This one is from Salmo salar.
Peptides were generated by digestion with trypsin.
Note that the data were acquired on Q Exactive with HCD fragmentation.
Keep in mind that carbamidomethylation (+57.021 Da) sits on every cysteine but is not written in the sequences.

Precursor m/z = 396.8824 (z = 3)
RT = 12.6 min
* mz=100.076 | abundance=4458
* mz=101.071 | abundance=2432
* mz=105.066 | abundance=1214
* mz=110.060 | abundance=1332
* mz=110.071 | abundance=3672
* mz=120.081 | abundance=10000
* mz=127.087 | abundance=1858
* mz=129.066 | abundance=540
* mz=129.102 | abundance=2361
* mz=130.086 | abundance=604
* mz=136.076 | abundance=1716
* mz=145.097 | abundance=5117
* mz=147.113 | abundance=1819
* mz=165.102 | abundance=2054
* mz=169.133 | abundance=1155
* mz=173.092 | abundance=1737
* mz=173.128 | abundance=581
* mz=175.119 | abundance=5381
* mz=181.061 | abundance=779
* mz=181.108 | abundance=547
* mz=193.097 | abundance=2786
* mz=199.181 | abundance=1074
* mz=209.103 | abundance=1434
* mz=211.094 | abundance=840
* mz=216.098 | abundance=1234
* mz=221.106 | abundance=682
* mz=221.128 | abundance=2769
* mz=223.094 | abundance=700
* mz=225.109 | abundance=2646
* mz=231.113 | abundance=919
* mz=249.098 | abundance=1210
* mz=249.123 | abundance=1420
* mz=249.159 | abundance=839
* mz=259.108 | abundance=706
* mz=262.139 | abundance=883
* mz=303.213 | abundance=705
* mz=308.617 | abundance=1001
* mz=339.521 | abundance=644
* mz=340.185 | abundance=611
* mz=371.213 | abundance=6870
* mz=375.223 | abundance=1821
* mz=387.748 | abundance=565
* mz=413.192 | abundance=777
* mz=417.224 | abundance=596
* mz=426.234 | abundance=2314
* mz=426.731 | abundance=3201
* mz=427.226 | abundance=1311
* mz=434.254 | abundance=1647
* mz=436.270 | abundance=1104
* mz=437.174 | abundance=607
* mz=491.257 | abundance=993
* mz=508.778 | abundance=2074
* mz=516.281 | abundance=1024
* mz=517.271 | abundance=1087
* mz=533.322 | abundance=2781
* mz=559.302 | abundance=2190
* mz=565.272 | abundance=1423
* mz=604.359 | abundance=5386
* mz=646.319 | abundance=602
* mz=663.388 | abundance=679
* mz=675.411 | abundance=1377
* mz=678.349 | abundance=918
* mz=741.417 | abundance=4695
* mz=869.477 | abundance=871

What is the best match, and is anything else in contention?
ATFQHAVMKR
Assignment confidence: 0.99
Lower-ranked matches: -

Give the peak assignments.
imm. F = 120.081, y6 2+ = 371.213, y5 = 604.359, y1 = 175.119, a2 = 145.097, y6 = 741.417, imm. H = 110.071, y7-NH3 2+ = 426.731, y4 = 533.322, int(TF-CO) = 221.128, imm. Q = 101.071, y9 2+ = 559.302, y8 2+ = 508.778, b2 = 173.092, y3 = 434.254, int(HA) = 209.103, int(TF) = 249.123, int(TF-H2O) = 231.113, y7 = 869.477, int(FQH) = 413.192, y2 = 303.213, y8 3+ = 339.521, y3-NH3 = 417.224, int(HA-CO) = 181.108